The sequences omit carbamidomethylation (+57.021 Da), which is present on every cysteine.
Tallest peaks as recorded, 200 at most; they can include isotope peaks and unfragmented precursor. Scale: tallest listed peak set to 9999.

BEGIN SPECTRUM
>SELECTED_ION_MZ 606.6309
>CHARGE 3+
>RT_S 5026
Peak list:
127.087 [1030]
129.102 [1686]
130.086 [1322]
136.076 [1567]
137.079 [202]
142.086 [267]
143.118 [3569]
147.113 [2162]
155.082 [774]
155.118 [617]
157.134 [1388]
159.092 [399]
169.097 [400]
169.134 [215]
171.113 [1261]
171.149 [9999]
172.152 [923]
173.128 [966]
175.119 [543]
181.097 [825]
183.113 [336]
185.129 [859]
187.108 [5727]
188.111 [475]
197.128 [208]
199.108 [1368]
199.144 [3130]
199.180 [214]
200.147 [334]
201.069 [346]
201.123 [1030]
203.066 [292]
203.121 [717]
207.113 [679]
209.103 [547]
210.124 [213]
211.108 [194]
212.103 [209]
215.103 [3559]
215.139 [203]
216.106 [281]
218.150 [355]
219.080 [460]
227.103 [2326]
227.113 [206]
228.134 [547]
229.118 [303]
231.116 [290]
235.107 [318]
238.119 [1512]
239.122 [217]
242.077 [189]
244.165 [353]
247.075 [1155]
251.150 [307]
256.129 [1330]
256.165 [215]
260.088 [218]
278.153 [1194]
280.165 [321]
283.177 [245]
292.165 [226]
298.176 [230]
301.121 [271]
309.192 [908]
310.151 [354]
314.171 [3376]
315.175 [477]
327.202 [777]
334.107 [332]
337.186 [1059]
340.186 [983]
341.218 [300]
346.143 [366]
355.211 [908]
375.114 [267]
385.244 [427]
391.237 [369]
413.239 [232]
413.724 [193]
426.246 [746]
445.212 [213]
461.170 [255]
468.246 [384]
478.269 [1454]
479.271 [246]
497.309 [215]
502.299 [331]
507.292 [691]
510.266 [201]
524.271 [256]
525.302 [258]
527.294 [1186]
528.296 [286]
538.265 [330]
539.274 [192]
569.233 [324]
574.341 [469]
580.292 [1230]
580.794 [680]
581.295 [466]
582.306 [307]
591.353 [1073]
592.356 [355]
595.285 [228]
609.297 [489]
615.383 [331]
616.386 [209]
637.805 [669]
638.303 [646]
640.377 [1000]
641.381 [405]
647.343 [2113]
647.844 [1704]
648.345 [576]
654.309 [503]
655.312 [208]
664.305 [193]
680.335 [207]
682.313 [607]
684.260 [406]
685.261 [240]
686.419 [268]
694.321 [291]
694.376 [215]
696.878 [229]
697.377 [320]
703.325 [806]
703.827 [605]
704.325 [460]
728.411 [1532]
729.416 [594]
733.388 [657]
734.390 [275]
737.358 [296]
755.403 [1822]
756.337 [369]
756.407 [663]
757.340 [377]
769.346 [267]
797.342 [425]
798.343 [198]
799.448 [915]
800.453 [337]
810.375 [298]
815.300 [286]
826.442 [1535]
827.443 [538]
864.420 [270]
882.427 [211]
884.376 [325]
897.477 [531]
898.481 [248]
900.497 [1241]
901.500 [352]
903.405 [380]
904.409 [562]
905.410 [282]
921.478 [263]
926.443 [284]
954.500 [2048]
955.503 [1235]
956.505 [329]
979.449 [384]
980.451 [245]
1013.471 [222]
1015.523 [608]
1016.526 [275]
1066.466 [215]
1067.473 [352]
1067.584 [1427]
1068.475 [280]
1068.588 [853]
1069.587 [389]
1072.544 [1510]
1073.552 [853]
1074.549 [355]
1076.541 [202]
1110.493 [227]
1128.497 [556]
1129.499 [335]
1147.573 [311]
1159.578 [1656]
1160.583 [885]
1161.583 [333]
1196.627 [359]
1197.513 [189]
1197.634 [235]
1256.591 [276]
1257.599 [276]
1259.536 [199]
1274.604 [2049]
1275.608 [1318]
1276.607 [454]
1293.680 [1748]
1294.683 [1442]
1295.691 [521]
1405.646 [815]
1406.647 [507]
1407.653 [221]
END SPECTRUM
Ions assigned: 147.113 is y1; 278.153 is y2; 391.237 is y3; 478.269 is y4; 591.353 is y5; 728.411 is y6; 799.448 is y7; 900.497 is y8; 1015.523 is y9; 1072.544 is y10; 1159.578 is y11; 580.292 is y11^2; 1274.604 is y12; 637.805 is y12^2; 1405.646 is y13; 703.325 is y13^2; 810.375 is y15^2; 199.144 is b2; 314.171 is b3; 413.239 is b4; 129.102 is y1-H2O; 130.086 is y1-NH3; 1256.591 is y12-H2O; 694.321 is y13-H2O^2; 171.149 is a2; 385.244 is a4; 242.077 is int DSG-H2O; 260.088 is int DSG; 310.151 is int TAH; 334.107 is int MDS; 346.143 is int DVM; 375.114 is int DSGD; 445.212 is int VDVM; 461.170 is int DVMD; 172.152 is a2 isotope; 200.147 is b2 isotope; 315.175 is b3 isotope; 479.271 is y4 isotope; 580.794 is y11^2 isotope; 581.295 is y11^2 2nd isotope; 592.356 is y5 isotope; 638.303 is y12^2 isotope; 703.827 is y13^2 isotope; 704.325 is y13^2 2nd isotope; 729.416 is y6 isotope; 800.453 is y7 isotope; 901.500 is y8 isotope; 1016.526 is y9 isotope; 1073.552 is y10 isotope; 1074.549 is y10 2nd isotope; 1160.583 is y11 isotope; 1161.583 is y11 2nd isotope; 1257.599 is y12-H2O isotope; 1275.608 is y12 isotope; 1276.607 is y12 2nd isotope; 1406.647 is y13 isotope; 1407.653 is y13 2nd isotope
Hits:
  VVDVMDSGDTAHLSLMK - 99%
Formula: C76H128N20O27S2
Mass error: +0.5 ppm
Intensity explained: 38%
Bonds covered: 15 of 16
Observed mass: 1816.871 Da
Residues the ladder does not order: none

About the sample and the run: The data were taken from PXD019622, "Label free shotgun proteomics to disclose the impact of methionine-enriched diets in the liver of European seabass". Source species: Dicentrarchus labrax. Digest: trypsin. Data acquired on Q Exactive.